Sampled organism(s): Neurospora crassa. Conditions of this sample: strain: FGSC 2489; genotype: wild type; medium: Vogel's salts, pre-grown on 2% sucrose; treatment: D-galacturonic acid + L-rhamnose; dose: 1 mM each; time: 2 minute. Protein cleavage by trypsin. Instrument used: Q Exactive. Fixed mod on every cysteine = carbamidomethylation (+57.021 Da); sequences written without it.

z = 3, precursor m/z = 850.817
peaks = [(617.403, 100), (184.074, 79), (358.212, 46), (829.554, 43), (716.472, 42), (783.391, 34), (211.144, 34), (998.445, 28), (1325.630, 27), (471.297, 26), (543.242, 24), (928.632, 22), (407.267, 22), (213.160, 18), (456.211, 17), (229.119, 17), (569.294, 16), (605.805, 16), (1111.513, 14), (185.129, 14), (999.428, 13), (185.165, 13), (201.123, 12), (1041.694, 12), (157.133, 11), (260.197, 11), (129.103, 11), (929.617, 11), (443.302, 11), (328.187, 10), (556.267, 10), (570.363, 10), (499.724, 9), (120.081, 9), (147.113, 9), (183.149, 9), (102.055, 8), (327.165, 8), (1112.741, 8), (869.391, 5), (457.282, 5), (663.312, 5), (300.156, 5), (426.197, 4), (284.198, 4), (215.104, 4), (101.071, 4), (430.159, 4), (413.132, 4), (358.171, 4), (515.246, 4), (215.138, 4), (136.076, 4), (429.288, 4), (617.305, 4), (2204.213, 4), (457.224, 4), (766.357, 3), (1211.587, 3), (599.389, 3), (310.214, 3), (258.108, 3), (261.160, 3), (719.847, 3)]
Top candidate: IANDEPTQELVDLALVLVPLFLK 98%
Modifications: none
Monoisotopic mass: 2549.4356 Da
Share of listed intensity explained: 74%
Bonds covered: 15 of 22
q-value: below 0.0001
Neutral mass: 2549.429 Da
Residues whose order the peaks leave open: I1-A2, N3-E5, P6-Q8, V11-D12, P19-L20
Assigned peaks:
147.113: y1
260.197: y2
407.267: y3
617.403: y5
716.472: y6
829.554: y7
928.632: y8
1041.694: y9
1112.741: y10
185.129: b2
543.242: b5
869.391: b8
998.445: b9
1111.513: b10
1325.630: b12
129.103: y1-H2O
157.133: a2
515.246: a5
183.149: int PL-CO
185.165: int LV-CO
201.123: int DL-CO
211.144: int PL
213.160: int LV
215.104: int VD
229.119: int DL
258.108: int QE
261.160: int LF
284.198: int ALV
300.156: int DLA
310.214: int LVP
327.165: int PTQ
328.187: int LVD
358.212: int PLF
430.159: int ANDE
456.211: int EPTQ
457.282: int VPLF
471.297: int PLFL
569.294: int PTQEL
101.071: imm Q
102.055: imm E
120.081: imm F